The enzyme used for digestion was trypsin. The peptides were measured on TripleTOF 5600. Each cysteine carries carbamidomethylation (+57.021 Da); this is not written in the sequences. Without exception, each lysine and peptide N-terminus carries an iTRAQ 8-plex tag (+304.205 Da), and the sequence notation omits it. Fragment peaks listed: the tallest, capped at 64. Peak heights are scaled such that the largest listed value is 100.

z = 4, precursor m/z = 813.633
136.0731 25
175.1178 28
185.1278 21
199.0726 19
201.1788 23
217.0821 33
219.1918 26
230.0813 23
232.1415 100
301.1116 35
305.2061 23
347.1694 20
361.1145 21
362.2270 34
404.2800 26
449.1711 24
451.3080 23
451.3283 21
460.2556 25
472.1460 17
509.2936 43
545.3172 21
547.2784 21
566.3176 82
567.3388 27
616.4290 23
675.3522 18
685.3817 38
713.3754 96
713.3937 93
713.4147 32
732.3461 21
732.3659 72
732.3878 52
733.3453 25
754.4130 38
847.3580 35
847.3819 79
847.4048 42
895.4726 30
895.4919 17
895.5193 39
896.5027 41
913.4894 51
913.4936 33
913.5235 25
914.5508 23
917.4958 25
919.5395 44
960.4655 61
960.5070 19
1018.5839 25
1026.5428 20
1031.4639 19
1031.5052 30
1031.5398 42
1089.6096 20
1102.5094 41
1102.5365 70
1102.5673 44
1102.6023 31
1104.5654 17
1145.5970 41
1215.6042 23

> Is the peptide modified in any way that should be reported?
No, none to report.

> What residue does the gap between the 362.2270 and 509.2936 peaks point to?
Gap 147.0666: phenylalanine (F), residue mass 147.0684.

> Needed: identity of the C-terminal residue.
Arginine, symbol R.

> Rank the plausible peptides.
GFGFVTMTDESEMNDAIAALDGQSLDGR, 99%

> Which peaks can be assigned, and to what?
175.1178,y1
232.1415,y2
301.1116,int(NDA)
347.1694,y3
361.1145,int(MND)
362.2270,b1
460.2556,y4
509.2936,b2
547.2784,y5
566.3176,b3
675.3522,y6
713.3937,b4
732.3659,y7
847.3819,y8
895.4919,b6-H2O
913.4936,b6
960.4655,y9
1026.5428,b7-H2O
1031.5052,y10
1102.5365,y11
1145.5970,b8
1215.6042,y12